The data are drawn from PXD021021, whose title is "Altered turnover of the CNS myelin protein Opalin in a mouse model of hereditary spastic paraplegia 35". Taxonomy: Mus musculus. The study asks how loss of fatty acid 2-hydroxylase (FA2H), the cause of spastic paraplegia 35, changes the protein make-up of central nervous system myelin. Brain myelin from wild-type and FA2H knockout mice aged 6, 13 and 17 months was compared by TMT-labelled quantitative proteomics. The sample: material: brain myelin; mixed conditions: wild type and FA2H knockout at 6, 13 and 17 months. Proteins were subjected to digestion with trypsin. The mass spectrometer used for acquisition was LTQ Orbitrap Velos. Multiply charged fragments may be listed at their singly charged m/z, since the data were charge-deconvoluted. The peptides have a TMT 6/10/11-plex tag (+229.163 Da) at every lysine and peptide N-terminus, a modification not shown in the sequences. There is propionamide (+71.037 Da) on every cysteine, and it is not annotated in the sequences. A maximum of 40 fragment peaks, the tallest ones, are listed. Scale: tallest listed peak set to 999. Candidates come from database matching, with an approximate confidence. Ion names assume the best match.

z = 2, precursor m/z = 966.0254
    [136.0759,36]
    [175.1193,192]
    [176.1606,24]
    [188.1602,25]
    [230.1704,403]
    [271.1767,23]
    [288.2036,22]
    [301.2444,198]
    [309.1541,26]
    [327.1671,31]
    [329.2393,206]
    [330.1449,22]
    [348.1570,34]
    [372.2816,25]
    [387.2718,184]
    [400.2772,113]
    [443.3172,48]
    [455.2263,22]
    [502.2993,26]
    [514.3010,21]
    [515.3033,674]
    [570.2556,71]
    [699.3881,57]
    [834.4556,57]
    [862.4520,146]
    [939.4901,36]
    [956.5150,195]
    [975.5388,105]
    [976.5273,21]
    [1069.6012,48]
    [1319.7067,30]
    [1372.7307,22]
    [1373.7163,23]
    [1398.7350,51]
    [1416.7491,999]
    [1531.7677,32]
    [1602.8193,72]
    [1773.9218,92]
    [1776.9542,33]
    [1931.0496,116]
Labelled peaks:
* 136.0759 = Imm-Y
* 175.1193 = y_1
* 230.1704 = whole tag
* 271.1767 = y_2-17
* 288.2036 = y_2
* 301.2444 = a_1
* 309.1541 = internal PTQ-18
* 327.1671 = internal PTQ
* 329.2393 = b_1
* 330.1449 = internal PSY-18
* 348.1570 = internal PSY
* 372.2816 = a_2
* 387.2718 = y_3
* 400.2772 = b_2
* 455.2263 = internal PTQQ
* 502.2993 = y_4
* 515.3033 = b_3
* 570.2556 = internal PTQQD
* 699.3881 = b_5
* 834.4556 = a_6
* 862.4520 = b_6
* 939.4901 = y_8-17
* 956.5150 = y_8
* 975.5388 = b_7
* 1069.6012 = y_9
* 1319.7067 = y_11
* 1398.7350 = y_12-18
* 1416.7491 = y_12
* 1531.7677 = y_13
* 1602.8193 = y_14
* 1931.0496 = precursor
Proposed sequence: VADPSYLPTQQDVLR [99%]
Modified residues: only the fixed ones
Chemical formula: C83[13C]4H140N21[15N]O27
Calculated mass: 1930.0363 Da
Precursor error: -0.0 ppm
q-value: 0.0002
Source protein: Guanine nucleotide-binding protein G(q) subunit alpha (Gnaq, P21279)
Measured neutral mass: 1930.036 Da